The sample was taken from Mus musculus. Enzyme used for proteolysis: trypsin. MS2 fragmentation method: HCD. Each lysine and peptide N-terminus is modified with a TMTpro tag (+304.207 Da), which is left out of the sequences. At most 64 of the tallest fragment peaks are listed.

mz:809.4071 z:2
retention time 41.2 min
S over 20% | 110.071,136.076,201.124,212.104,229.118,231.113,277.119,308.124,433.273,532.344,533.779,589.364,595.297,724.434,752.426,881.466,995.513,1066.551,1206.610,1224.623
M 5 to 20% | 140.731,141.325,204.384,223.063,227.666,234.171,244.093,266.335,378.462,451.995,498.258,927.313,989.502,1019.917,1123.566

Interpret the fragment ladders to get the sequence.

The precursor, m/z 809.4071 with charge state 2+, has neutral mass 1616.800 Da.

b ladder, starting at 1.007 for a proton, read from the N-terminus:
b1 433.273: +432.266 = Q with the terminal +304.21
b2 532.344: +99.071 = V
b3 589.364: +57.020 = G
b4 752.426: +163.062 = Y
b5 881.466: +129.040 = E
b6 995.513: +114.047 = N
b7 1066.551: +71.038 = A
b8 1123.566: +57.015 = G
b9 1224.623: +101.057 = T
Interval from the last b ion to the full peptide (MH+ less H2O): 375.17 = residues left unassigned

These steps get as far as QVGYENAGT{375.17}, leaving the gaps open.

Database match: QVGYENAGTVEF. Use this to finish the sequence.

375.17 Da is VEF, whose residues add up to 375.179.
Total: 1616.801 Da calculated, 1616.800 Da from the precursor.

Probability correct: 0.99
Annotated peaks: b(1) = 433.273 | b(2) = 532.344 | b(3) = 589.364 | b(4) = 752.426 | b(5) = 881.466 | b(6) = 995.513 | b(7) = 1066.551 | b(8) = 1123.566 | b(9) = 1224.623 | y(2)-H2O = 277.119 | b(9)-H2O = 1206.610 | a(4) = 724.434 | internal-TV = 201.124 | internal-VE = 229.118 | internal-EN = 244.093 | Imm-Y = 136.076